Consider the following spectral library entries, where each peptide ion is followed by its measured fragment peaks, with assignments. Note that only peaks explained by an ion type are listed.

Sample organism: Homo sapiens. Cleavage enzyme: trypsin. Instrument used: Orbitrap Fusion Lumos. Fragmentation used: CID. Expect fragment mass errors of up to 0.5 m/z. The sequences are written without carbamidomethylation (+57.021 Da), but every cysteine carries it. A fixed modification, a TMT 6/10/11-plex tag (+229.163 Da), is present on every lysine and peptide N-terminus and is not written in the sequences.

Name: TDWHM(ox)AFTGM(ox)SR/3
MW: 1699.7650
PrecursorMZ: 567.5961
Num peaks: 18
385.28 28 b4^2+
446.32 95 b2
447.32 4 b2 isotope
458.82 43 b5^2+
466.41 12 y4
494.31 32 b6^2+
535.46 11 y9^2+
609.38 5 b8-H2O^2+
618.43 4 b8^2+
628.38 100 y10^2+
632.34 5 b3
714.39 21 y6
715.35 2 y6 isotope
769.44 11 b4
785.43 28 y7
786.37 3 y7 isotope
932.43 16 y8
933.41 2 y8 isotope
ID confidence: 0.99